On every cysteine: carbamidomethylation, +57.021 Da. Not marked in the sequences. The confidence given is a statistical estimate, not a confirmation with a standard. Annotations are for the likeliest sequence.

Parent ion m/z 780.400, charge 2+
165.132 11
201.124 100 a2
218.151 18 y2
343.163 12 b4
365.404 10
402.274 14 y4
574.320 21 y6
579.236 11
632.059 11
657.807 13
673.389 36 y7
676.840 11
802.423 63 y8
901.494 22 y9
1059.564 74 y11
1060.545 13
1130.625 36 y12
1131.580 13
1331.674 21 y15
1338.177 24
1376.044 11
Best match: DIGGSAGTVEVGDAIAK, secure
Mods: none; Monoisotopic mass: 1558.7839 Da; Matched intensity: 77%; Backbone bonds with an ion: 10 of 16; Neutral mass: 1558.785 Da; Order not shown by the fragments: D1-I2, G7-T8, G12-D13, A14-I15, A16-K17

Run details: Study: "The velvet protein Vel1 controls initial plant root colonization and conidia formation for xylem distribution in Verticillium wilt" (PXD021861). Sample source (organism): Verticillium dahliae JR2. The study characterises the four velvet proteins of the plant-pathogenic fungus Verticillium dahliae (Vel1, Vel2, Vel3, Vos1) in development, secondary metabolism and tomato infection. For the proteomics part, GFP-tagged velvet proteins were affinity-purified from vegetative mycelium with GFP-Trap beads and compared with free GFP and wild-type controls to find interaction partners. Experimental condition: strain: JR2; material: mycelium; medium: potato dextrose medium; time: 72 h growth; extract: GFP-Trap affinity pull-down. Digested with trypsin. The instrument in this experiment was Q Exactive HF. Processing: isotope clusters collapsed and converted to charge 1; other peaks left as measured.